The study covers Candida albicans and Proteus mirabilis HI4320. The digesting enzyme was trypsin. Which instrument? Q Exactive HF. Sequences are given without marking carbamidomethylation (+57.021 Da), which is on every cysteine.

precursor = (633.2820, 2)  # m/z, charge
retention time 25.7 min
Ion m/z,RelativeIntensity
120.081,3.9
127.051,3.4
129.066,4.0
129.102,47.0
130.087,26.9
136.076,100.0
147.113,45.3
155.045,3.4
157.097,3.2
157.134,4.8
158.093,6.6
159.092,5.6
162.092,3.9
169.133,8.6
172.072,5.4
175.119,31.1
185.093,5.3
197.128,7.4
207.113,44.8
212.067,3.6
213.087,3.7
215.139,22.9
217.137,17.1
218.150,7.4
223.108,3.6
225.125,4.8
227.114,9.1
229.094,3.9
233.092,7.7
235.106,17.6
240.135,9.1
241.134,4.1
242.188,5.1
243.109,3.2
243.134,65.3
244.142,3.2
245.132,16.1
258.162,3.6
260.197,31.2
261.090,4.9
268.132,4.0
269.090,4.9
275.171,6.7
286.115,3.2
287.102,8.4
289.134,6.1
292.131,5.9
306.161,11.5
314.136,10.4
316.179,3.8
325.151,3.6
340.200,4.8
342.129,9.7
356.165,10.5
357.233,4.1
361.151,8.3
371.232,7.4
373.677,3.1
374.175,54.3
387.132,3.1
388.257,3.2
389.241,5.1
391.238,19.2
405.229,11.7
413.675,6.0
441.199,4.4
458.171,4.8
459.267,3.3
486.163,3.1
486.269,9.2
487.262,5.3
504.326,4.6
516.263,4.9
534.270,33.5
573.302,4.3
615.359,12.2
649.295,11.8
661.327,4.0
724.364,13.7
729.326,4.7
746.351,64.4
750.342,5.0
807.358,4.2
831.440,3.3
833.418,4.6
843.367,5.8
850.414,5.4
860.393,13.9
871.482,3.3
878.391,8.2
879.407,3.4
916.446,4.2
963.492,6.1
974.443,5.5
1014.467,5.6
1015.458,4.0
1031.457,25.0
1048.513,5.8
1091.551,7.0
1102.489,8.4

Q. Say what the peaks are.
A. imm. Y 136.076 | y6 746.351 | a2 207.113 | y4 534.270 | y1 175.119 | y9 1031.457 | b2 235.106 | y7 860.393 | y5 649.295 | y3 405.229 | y2 306.161 | internal PDE 342.129 | y10 1102.489 | y1-NH3 158.093 | y2-NH3 289.134 | b3 292.131 | y7-NH3 843.367 | y8 974.443 | y4-H2O 516.263 | y6-NH3 729.326 | internal PDEV 441.199 | y5++ 325.151 | internal GNN 286.115 | internal AGN 243.109 | y6++ 373.677

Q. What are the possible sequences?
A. YAGNNPDEVMR
Match confidence: firm, 99%
Not ruled out: none